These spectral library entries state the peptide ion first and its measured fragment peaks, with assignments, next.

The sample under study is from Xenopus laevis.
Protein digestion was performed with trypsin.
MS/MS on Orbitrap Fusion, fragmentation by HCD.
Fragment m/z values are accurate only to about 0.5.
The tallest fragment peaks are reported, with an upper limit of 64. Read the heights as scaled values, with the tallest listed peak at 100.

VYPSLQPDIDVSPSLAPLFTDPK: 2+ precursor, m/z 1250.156
<pre>
126.08[15%],
129.14[17%] <y1-18>,
136.12[18%] <immonium Y>,
167.02[23%],
185.10[34%],
186.20[14%],
204.12[19%],
213.13[17%],
235.21[15%] <a2>,
244.15[70%] <y2>,
280.13[40%],
298.13[46%],
315.27[26%],
398.14[32%],
423.01[12%],
426.13[100%],
427.18[26%],
429.22[13%] <b4-18>,
441.16[21%],
447.03[12%],
525.24[25%],
542.23[16%] <b5-18>,
560.28[15%] <b5>,
574.07[33%],
575.28[19%],
589.15[23%],
607.44[15%] <y5>,
627.20[37%],
628.31[20%],
660.35[30%] <a6>,
670.36[17%] <b6-18>,
688.20[37%] <b6>,
751.36[14%],
817.39[68%] <y7>,
818.36[37%] <y7 M+1>,
819.48[16%],
866.36[16%],
888.52[16%] <y8>,
931.09[12%],
942.45[22%],
995.50[29%] <b9-18>,
996.45[12%],
1030.37[13%],
1052.47[15%],
1115.40[15%],
1119.44[35%] <y21^2+>,
1120.11[18%],
1128.55[17%] <b10>,
1185.66[58%] <y11>,
1186.55[50%] <y11 M+1>,
1266.80[21%],
1272.62[64%] <y12>,
1273.63[32%] <y12 M+1>,
1274.63[20%],
1371.72[17%] <y13>,
1453.81[15%],
1480.39[16%],
1486.81[35%] <y14>,
1568.79[29%],
1569.68[17%],
1570.77[13%],
1811.89[32%] <y17>,
1812.86[56%],
1813.99[25%]
</pre>
Match confidence: high

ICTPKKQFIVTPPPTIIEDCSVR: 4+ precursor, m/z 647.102
<pre>
129.08[14%],
157.04[33%] <y1-18>,
159.08[16%],
175.14[14%] <y1>,
185.18[45%],
187.12[25%],
215.06[18%],
233.20[10%],
258.11[10%],
261.19[11%],
286.13[12%],
298.20[12%],
303.13[8%],
310.22[14%],
314.08[16%],
336.31[9%] <b6^2+>,
357.14[16%],
397.15[11%] <b4-18>,
415.23[6%] <b4>,
443.28[9%],
468.17[11%],
473.31[6%],
486.33[16%],
487.19[9%],
529.32[16%],
530.39[13%],
571.23[9%],
578.95[100%] <y5>,
579.79[27%] <y5 M+1>,
598.13[7%],
600.25[10%],
635.32[25%],
663.97[74%] <y12^2+>,
670.63[13%],
671.42[9%],
715.43[12%],
716.40[9%],
720.75[26%],
722.21[8%],
786.42[9%],
789.97[25%],
814.10[7%],
839.58[31%],
840.39[16%],
873.35[16%],
874.32[22%],
896.53[10%],
929.61[8%],
933.44[8%],
944.79[11%],
946.89[21%],
995.18[60%] <b18-18^2+>,
996.09[39%],
1032.47[8%],
1042.68[7%],
1059.57[9%] <b9>,
1060.51[13%],
1080.32[12%],
1081.01[12%],
1129.75[5%],
1156.57[52%] <b21^2+>,
1157.53[60%],
1158.54[16%],
1159.63[5%]
</pre>
Match confidence: high

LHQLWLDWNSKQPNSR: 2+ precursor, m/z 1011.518
<pre>
129.13[35%],
135.98[21%],
166.05[25%],
175.17[23%] <y1>,
219.14[22%],
251.12[100%] <b2>,
252.19[15%],
275.09[30%],
276.12[20%],
348.15[31%],
379.21[92%] <b3>,
386.19[21%],
397.23[15%],
404.28[24%],
461.16[34%],
473.18[84%] <y4>,
474.24[24%],
492.21[55%] <b4>,
495.23[27%],
521.23[15%],
535.24[16%],
537.16[19%],
551.31[48%],
580.20[18%],
583.38[18%],
601.19[28%] <y5>,
608.13[17%],
664.26[34%],
678.32[38%] <b5>,
729.20[18%],
737.42[22%],
744.34[16%],
747.08[16%],
752.46[18%],
767.38[21%],
847.37[23%],
865.33[30%],
877.71[40%],
878.41[29%] <a7>,
883.40[26%],
886.77[35%] <y14^2+>,
906.44[29%] <b7>,
930.25[31%] <y8>,
948.47[32%],
955.18[55%] <y15^2+>,
993.50[35%],
994.42[54%],
1002.24[21%] <parent-18^2+>,
1003.25[63%],
1093.83[17%],
1116.64[58%] <y9>,
1117.51[22%] <y9 M+1>,
1162.83[18%],
1194.87[18%],
1231.50[49%] <y10>,
1232.40[29%] <y10 M+1>,
1344.66[58%] <y11>,
1345.68[45%] <y11 M+1>,
1530.73[50%] <y12>,
1531.75[55%] <b12-18>,
1532.77[16%],
1643.79[28%] <y13>,
1644.90[20%] <y13 M+1>,
1771.80[22%] <y14>
</pre>
Match confidence: high

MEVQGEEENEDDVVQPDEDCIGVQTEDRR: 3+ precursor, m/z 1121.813
<pre>
233.14[14%] <a2>,
261.09[35%] <b2>,
331.22[16%] <y2>,
339.08[12%],
360.23[14%] <b3>,
373.92[10%],
457.22[12%],
516.07[34%],
532.28[12%],
545.79[14%],
585.53[14%],
589.22[11%],
619.36[16%],
668.25[10%],
687.26[18%],
710.92[15%] <y12^2+>,
718.38[13%],
723.80[10%],
749.72[11%],
768.24[16%],
785.93[19%],
800.87[36%],
805.32[18%],
817.02[83%] <y14^2+>,
829.50[42%],
872.03[11%] <y15-18^2+>,
880.89[23%] <y15^2+>,
930.59[14%] <y16^2+>,
959.41[14%],
970.31[17%],
979.79[23%] <y17^2+>,
997.51[11%],
1030.48[22%],
1047.26[14%],
1055.07[50%],
1087.02[66%],
1087.82[22%],
1094.76[17%] <b19^2+ or y19^2+>,
1104.90[16%],
1116.16[13%] <parent-18^3+>,
1161.41[19%],
1183.42[12%],
1216.91[21%] <y21^2+>,
1217.65[10%],
1219.46[11%],
1232.55[25%],
1253.00[17%],
1290.63[15%] <b11>,
1314.86[16%],
1345.86[19%] <y23^2+>,
1346.62[10%],
1352.61[18%],
1410.19[28%] <y24^2+>,
1411.19[12%],
1429.20[15%],
1438.72[100%] <y25^2+>,
1439.76[13%],
1493.83[21%] <y26-18^2+>,
1552.37[25%] <y27^2+>,
1600.82[18%],
1657.82[10%],
1670.87[16%],
1763.75[15%],
1764.68[12%]
</pre>
Match confidence: high

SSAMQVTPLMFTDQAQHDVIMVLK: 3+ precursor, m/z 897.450
<pre>
129.04[62%] <y1-18>,
136.06[30%],
147.05[28%] <y1>,
175.09[30%] <b2>,
183.07[27%],
185.17[16%],
201.06[23%],
211.08[22%],
228.15[80%] <b3-18>,
233.18[19%],
246.08[38%] <b3>,
260.16[49%] <y2>,
312.24[25%],
342.14[21%] <y3-17>,
359.24[24%] <y3>,
377.18[18%] <b4>,
394.26[16%],
443.40[15%],
487.28[15%] <b5-18>,
488.23[16%] <b5-17>,
490.29[27%] <y4>,
586.24[25%] <b6-18>,
612.07[15%],
665.36[18%],
692.99[19%],
705.27[21%] <b7>,
748.85[25%],
758.53[17%],
776.95[16%],
794.69[19%],
799.98[20%],
800.74[31%],
850.25[22%],
874.78[23%],
876.10[26%],
877.57[25%],
934.64[19%],
974.51[22%],
989.88[23%],
993.70[100%] <y17^2+>,
994.49[57%],
997.18[23%],
1020.19[44%],
1021.92[30%],
1035.60[28%],
1044.31[83%] <y18^2+ or b19^2+>,
1045.10[35%],
1093.80[37%] <y19^2+>,
1105.43[21%],
1137.18[30%],
1140.45[29%],
1149.55[25%],
1157.66[30%] <y20^2+>,
1158.36[24%],
1213.72[23%],
1246.68[23%],
1262.23[18%],
1275.61[17%],
1281.56[22%] <y11>,
1282.71[16%] <y11 M+1>,
1384.07[15%],
1401.41[17%],
1497.97[33%],
1645.81[26%]
</pre>
Match confidence: high

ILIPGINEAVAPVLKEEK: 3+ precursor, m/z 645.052
<pre>
120.18[22%],
129.09[53%] <y1-18>,
136.05[36%],
147.08[21%] <y1>,
159.10[27%],
199.21[60%] <a2>,
201.12[22%],
203.07[16%] <y3^2+>,
227.13[92%] <b2>,
244.10[15%],
276.17[16%] <y2>,
284.15[18%],
302.23[9%],
333.18[23%],
350.19[15%],
351.05[13%],
381.30[12%],
387.14[10%] <y3-18>,
408.10[13%],
435.26[13%],
442.22[20%],
460.39[14%],
463.24[13%],
481.24[13%],
511.28[15%] <b10^2+>,
532.19[15%] <y15^3+>,
547.69[13%],
582.29[19%],
598.29[46%] <y11-18^2+ or y11-17^2+>,
599.36[14%],
637.20[13%],
660.58[18%],
661.55[25%],
694.86[13%],
722.15[21%],
779.23[14%],
785.27[13%],
788.49[14%] <y15-18^2+>,
797.56[100%] <y15^2+>,
798.92[22%],
827.51[20%],
829.38[15%] <b16^2+>,
842.45[39%] <y7>,
843.46[22%] <y7 M+1>,
850.91[16%],
854.15[26%] <y16^2+>,
913.33[16%],
914.72[12%],
922.19[9%],
939.59[11%],
948.41[11%],
952.44[8%],
1012.67[20%] <y9>,
1013.54[9%] <y9 M+1>,
1016.72[8%],
1083.54[9%] <y10>,
1084.55[16%],
1088.46[8%],
1136.74[5%],
1166.05[6%],
1212.63[7%] <y11>,
1231.60[10%],
1301.19[6%],
1326.72[7%] <y12>
</pre>
Match confidence: high